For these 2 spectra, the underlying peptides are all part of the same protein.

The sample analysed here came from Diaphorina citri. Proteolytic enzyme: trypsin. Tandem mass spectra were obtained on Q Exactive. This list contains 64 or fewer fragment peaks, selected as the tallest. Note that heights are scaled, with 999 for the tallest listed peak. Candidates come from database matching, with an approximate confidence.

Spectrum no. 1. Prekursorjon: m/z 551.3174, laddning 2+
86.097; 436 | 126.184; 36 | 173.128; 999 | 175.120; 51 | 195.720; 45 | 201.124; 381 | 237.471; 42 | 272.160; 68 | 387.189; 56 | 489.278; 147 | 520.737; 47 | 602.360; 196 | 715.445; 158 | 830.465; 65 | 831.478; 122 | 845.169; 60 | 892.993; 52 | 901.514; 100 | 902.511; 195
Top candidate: SLADLLTNVR - 99%
Identified fragments: a2 at 173.128; immonium L/I at 86.097; b2 at 201.124; y5 at 602.360; y6 at 715.445; y4 at 489.278; y8 at 901.514; b3 at 272.160; y7 at 830.465; b4 at 387.189; y1 at 175.120

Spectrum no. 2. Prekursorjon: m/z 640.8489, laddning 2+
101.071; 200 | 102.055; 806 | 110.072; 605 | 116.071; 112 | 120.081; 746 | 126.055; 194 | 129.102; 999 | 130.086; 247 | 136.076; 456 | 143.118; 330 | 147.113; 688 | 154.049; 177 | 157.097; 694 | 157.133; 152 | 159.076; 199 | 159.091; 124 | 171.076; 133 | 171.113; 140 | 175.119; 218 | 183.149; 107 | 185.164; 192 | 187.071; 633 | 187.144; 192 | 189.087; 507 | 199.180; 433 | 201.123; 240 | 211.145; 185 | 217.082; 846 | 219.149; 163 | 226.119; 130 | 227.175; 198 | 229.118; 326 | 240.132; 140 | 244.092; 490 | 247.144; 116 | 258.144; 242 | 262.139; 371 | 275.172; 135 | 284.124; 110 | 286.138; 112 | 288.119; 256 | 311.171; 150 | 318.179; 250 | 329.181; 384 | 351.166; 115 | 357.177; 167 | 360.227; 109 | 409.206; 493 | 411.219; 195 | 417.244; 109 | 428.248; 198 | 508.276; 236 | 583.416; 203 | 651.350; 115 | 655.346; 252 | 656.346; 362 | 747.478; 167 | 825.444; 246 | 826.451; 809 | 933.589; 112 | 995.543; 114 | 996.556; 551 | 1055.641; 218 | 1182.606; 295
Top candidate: VGEGLGIFVFDK - 99%
Identified fragments: a2 at 129.102; immonium E at 102.055; immonium F at 120.081; b2 at 157.097; y1 at 147.113; y3 at 409.206; int GEG at 244.092; y2 at 262.139; y5 at 655.346; int GIF at 318.179; y1-NH3 at 130.086; y7 at 825.444; a3 at 258.144; y4 at 508.276; int GEGL at 357.177; y9 at 995.543; b3 at 286.138; int IFV at 360.227

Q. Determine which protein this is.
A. Ferritin (LOC103521554, A0A1S3DML7).

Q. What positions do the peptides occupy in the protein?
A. SLADLLTNVR (42-51), VGEGLGIFVFDK (53-64).

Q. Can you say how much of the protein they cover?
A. The sequence coverage is 22 of 68 residues, equal to 32%.